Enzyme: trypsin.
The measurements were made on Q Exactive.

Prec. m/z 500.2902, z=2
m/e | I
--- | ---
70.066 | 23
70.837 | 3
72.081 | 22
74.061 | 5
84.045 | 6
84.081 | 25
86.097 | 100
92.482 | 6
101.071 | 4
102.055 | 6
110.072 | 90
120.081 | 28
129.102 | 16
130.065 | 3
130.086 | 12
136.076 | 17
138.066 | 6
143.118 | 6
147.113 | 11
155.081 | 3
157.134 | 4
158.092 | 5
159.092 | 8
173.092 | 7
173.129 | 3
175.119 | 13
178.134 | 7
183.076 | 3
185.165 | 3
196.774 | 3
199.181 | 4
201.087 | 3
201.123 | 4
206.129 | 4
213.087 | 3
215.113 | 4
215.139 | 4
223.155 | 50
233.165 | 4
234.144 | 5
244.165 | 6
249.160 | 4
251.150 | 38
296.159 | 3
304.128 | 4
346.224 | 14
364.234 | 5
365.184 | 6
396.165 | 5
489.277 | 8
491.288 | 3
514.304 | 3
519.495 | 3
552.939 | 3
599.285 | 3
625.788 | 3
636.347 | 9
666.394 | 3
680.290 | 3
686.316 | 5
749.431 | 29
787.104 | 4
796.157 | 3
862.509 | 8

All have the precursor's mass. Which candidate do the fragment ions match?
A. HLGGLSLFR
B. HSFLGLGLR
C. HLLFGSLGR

The answer is HLLFGSLGR, option C.

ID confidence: near certain, 99%
Assignments:
86.097,imm. L/I
110.072,imm. H
120.081,imm. F
158.092,y1-NH3
173.129,SL-CO internal
175.119,y1
201.123,SL internal
215.113,y2-NH3
223.155,a2
251.150,b2
346.224,b3-H2O
364.234,b3
489.277,y5
491.288,precursor-H2O++
636.347,y6
749.431,y7
862.509,y8